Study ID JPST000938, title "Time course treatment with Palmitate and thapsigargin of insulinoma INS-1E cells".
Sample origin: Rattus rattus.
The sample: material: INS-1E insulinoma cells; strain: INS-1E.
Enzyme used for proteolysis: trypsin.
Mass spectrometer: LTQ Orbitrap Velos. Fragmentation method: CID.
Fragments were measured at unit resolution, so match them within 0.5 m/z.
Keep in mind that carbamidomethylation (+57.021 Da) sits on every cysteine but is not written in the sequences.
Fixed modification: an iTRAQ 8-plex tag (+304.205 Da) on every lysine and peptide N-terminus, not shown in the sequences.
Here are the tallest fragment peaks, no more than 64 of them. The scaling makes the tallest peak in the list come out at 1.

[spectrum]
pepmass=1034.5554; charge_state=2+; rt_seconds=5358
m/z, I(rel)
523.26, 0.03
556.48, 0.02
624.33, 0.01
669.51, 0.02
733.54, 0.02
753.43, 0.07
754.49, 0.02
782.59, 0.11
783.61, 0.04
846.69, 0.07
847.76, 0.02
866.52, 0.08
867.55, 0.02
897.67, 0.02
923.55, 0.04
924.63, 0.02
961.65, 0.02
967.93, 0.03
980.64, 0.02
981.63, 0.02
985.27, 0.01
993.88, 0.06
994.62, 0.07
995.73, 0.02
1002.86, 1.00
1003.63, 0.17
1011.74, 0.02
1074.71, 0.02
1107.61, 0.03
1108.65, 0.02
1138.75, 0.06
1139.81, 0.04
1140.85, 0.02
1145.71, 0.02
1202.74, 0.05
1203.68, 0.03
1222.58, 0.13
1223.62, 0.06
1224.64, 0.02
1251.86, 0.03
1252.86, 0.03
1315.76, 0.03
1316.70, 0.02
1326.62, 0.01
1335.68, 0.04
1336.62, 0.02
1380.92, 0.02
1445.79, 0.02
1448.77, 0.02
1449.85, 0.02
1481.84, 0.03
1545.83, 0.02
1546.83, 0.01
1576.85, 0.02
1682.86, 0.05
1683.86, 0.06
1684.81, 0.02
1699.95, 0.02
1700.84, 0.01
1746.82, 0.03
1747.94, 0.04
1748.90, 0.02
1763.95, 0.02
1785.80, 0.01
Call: W[Dioxidation]TELGALDILQM[Oxidation]LGR
Estimated confidence: fairly confident
Not ruled out: none found
Elemental formula: C84[13C]7H150N23[15N]O28S
Calculated monoisotopic mass: 2067.0977 Da
Mass error: -0.7 ppm
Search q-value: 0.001
Measured neutral mass: 2067.096 Da
Stretches of unproven order: T2-E3, Q11-R15
Identified fragments: 1222.58 (b8); 866.52 (b4); 753.43 (b3); 846.69 (y7); 994.62 (b6); 1223.62 (b8 isotope); 1202.74 (y11); 1335.68 (b9); 923.55 (b5); 523.26 (b1); 1203.68 (y11 isotope); 1107.61 (b7); 1315.76 (y12); 1448.77 (b10); 867.55 (b4 isotope); 1145.71 (y10); 1074.71 (y9); 1545.83 (y14); 754.49 (b3 isotope); 995.73 (b6 isotope); 961.65 (y8); 924.63 (b5 isotope); 847.76 (y7 isotope); 1449.85 (b10 isotope); 1336.62 (b9 isotope); 1316.70 (y12 isotope); 1108.65 (b7 isotope); 1546.83 (y14 isotope)